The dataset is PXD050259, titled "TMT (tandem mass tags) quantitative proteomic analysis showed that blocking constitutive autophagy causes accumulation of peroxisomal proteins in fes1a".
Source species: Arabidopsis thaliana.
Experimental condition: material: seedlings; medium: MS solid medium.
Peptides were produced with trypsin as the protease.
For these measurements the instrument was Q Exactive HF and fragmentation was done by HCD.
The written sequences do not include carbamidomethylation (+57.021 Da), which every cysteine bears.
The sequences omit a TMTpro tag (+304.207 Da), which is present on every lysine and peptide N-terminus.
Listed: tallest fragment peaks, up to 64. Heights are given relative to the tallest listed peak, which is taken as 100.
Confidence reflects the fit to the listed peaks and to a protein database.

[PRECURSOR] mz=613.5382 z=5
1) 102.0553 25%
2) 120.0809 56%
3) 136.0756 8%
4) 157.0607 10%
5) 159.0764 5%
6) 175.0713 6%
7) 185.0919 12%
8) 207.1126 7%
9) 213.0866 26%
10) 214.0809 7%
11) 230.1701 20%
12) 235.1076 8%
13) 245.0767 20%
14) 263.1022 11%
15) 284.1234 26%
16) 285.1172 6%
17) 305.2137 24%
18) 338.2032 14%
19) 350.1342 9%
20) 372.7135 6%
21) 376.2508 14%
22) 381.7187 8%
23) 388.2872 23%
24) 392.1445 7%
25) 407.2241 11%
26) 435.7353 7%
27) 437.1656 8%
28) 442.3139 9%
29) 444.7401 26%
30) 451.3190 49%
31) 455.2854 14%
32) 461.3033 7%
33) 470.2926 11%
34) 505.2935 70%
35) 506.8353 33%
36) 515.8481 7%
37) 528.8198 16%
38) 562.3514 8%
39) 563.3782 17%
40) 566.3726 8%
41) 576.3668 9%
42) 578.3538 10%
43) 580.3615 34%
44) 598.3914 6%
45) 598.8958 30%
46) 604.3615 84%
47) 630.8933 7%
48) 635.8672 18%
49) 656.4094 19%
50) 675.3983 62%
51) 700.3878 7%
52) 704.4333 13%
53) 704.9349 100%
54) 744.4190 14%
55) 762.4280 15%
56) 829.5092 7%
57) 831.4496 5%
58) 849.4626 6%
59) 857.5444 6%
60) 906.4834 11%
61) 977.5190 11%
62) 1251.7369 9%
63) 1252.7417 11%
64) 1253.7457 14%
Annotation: 704.9349 y7++; 604.3615 b3; 505.2935 b2; 675.3983 b4; 120.0809 imm. F; 451.3190 y1; 580.3615 y2; 506.8353 y3++; 598.8958 y5++; 213.0866 internal-PD; 284.1234 internal-PDA; 102.0553 imm. E; 305.2137 tag ion; 245.0767 internal-DE; 656.4094 y6++; 563.3782 y4++; 762.4280 b5; 744.4190 b5-H2O; 376.2508 b1; 185.0919 internal-PD-CO; 977.5190 b8; 470.2926 y7+++; 263.1022 internal-FD; 906.4834 b7; 157.0607 internal-SS-H2O; 576.3668 a3; 350.1342 internal-SFD; 235.1076 internal-SF; 562.3514 y2-H2O; 437.1656 internal-SSFD; 207.1126 internal-SF-CO; 392.1445 internal-FDE; 829.5092 internal-PDALK; 175.0713 internal-SS; 849.4626 b6; 831.4496 b6-H2O; 159.0764 internal-AS
Interpretation: AEVASSGASSFDELPDALKEK (prob. 0.99)
Modifications: only the fixed ones | Calculated mass: 3062.6593 Da | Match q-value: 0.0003 | Precursor neutral mass: 3062.655 Da | Order not shown by the fragments: S9-L14